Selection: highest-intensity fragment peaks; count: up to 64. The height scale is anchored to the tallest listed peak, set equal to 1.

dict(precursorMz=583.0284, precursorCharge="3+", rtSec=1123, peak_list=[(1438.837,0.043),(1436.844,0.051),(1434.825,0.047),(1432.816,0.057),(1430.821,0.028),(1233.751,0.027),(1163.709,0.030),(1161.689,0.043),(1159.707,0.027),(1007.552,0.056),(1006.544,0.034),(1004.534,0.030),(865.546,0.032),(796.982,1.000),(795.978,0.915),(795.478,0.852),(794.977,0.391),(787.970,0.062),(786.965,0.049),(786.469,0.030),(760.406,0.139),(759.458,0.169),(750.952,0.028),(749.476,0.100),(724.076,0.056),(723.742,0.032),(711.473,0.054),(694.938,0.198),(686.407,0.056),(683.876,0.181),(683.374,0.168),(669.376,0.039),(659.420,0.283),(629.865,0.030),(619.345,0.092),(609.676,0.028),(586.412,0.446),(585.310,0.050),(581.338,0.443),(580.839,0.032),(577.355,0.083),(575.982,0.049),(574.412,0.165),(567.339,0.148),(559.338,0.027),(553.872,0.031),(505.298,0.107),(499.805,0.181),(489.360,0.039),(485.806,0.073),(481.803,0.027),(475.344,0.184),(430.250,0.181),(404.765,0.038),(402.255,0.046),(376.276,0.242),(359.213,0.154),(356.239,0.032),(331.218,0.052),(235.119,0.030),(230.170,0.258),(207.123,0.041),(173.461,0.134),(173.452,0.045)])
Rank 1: (tmt)-EAPNK(tmt)YPLK(tmt)
Probability correct: 99%
Modified residues: a TMT 6/10/11-plex tag on the N-terminus, a TMT 6/10/11-plex tag on K5 and a TMT 6/10/11-plex tag on K9
Chemical formula: C73[13C]12H138N15[15N]3O20
Explained intensity: 32%
Backbone bonds with an ion: 7 of 8
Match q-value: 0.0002
Protein match: Fibrous sheath-interacting protein 2 (FSIP2, Q5CZC0)
Species: Homo sapiens
Neutral mass: 1746.063 Da
Order taken from the database: P3-N4
Annotated peaks:
* 586.412 = y3
* 581.338 = b6++
* 659.420 = y7++
* 230.170 = intact tag
* 376.276 = y1
* 694.938 = y8++
* 499.805 = b5++
* 430.250 = b2
* 359.213 = b1
* 749.476 = y4
* 577.355 = precursor-NH3+++
* 686.407 = b8++
* 331.218 = a1
* 402.255 = a2
* 489.360 = y2
* 553.872 = y5++
* 629.865 = b7++

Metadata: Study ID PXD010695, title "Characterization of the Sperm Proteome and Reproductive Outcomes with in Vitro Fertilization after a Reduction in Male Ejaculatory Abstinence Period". The material is from Homo sapiens. Conditions of this sample: material: sperm from semen; clinical group: normal. Proteolysis: trypsin. Setup: Orbitrap Fusion, HCD.